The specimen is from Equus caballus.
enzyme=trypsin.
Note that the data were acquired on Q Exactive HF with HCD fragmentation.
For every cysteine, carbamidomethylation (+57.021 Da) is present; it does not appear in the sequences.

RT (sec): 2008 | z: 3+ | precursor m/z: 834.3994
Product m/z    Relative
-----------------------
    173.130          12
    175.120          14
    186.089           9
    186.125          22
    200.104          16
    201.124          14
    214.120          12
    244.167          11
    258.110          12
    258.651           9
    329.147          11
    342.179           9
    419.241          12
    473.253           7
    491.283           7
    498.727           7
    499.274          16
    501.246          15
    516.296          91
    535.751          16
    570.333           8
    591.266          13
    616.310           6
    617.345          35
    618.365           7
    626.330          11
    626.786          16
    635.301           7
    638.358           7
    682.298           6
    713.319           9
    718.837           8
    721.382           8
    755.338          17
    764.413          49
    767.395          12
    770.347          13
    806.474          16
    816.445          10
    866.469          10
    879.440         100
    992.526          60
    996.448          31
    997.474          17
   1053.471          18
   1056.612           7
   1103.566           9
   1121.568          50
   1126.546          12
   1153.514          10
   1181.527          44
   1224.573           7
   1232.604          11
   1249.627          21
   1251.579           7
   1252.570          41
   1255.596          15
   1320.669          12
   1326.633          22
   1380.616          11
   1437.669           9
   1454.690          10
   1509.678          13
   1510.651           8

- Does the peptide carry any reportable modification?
  None.

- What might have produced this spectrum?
    VTYHPDGPEGQAQEIDFTPPFR 0.99

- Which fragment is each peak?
  879.440 = y7, 516.296 = y4, 992.526 = y8, 1121.568 = y9, 764.413 = y6, 1181.527 = b11, 1252.570 = b12, 617.345 = y5, 996.448 = b9, 1249.627 = y10, 1053.471 = b10, 755.338 = b14++, 626.786 = b12++, 499.274 = y4-NH3, 200.104 = internal QA, 501.246 = b4, 201.124 = b2, 175.120 = y1, 591.266 = b11++, 1509.678 = b14, 770.347 = b7, 173.130 = a2, 258.110 = internal QE, 419.241 = y3, 1320.669 = y11, 1380.616 = b13, 329.147 = internal AQE, 1232.604 = y10-NH3, 186.089 = internal GQ, 258.651 = y4++, 1103.566 = y9-H2O, 1224.573 = a12, 498.727 = b9++, 473.253 = a4, 682.298 = b13-NH3++, 616.310 = y10-H2O++
Further peaks fit a co-eluting peptide: NVQAEEMVEFSSGLK/2 at m/z 834.40, with 214.120 = b2, 342.179 = b3, 491.283 = y5, 638.358 = y6, 767.395 = y7, 866.469 = y8, 1126.546 = y10, 1255.596 = y11, 1326.633 = y12, 1454.690 = y13